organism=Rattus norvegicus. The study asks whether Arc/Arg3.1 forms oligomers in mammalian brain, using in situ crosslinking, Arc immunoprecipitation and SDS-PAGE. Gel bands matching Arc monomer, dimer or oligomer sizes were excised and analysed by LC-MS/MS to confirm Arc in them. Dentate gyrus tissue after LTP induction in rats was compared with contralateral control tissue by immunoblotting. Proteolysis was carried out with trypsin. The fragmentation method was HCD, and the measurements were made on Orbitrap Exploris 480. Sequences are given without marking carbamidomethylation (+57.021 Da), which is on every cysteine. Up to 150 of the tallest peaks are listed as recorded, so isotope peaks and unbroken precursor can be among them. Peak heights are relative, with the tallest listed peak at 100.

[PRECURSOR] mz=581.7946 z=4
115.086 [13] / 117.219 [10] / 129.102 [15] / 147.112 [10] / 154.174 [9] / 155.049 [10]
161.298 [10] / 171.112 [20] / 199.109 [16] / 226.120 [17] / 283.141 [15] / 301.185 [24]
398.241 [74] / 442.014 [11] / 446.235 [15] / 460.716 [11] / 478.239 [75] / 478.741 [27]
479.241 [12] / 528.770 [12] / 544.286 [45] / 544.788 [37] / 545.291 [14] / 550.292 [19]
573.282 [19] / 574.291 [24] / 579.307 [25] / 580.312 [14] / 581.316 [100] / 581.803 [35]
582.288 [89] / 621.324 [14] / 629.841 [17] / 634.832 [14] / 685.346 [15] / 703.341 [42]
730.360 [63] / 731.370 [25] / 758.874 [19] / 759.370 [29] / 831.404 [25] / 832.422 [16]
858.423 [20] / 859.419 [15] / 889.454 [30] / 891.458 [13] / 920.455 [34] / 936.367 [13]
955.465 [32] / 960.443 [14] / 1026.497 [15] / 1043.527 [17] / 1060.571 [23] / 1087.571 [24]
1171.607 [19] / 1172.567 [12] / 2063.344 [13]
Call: TPPQRPAPQGGPGQPQGM(ox)QPPGK (high)
Intensity explained: 42%; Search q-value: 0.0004; Protein's organism: Rattus norvegicus; Observed mass: 2323.149 Da
Labelled peaks:
147.112	y1
301.185	y3
398.241	y4
730.360	y7
858.423	y8
955.465	y9
478.239	y9++
199.109	b2
1087.571	b11
544.286	b11++
621.324	b13++
685.346	b14++
129.102	y1-H2O
171.112	a2
226.120	internal PQ
283.141	internal PQG
478.741	y9++ iso1
479.241	y9++ iso2
544.788	b11++ iso1
545.291	b11++ iso2
859.419	y8 iso1